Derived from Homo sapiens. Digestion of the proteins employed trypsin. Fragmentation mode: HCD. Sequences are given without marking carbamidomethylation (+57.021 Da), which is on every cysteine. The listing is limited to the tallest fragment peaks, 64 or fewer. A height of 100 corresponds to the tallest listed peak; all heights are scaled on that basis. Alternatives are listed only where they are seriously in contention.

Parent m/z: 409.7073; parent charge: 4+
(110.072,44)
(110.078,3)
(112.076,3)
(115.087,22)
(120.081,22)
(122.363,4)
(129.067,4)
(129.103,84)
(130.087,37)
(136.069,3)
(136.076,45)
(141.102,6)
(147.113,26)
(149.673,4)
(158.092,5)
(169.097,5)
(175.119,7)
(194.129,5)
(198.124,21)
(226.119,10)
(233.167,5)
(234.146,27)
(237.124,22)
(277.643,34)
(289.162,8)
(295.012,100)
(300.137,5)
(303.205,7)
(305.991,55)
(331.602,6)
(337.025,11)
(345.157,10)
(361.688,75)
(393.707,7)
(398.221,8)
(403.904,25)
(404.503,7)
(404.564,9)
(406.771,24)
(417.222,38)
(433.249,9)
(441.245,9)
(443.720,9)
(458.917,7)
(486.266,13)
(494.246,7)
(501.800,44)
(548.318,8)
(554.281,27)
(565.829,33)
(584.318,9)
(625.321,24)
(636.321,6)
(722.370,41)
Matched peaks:
175.119: y1
289.162: y2
417.222: y3
554.281: y4
277.643: y4^2
625.321: y5
722.370: y6
361.688: y6^2
458.917: y11^3
158.092: y1-NH3
345.157: b3-CH4SO
393.707: precursor-CH4SO^4
110.072: immonium H
120.081: immonium F
136.076: immonium Y
Peptide call: M[Oxidation]NFIKTYPAHQNR (prob. 99%)
Theoretical neutral mass: 1634.7987 Da
Matched intensity: 36%
Cleavages seen: 7 of 12
Source protein: WD repeat and FYVE domain-containing protein 1 (WDFY1, Q8IWB7)
Position in protein: 104-116
Organism: Homo sapiens
Stretches of unproven order: M1-N2, F3-Y7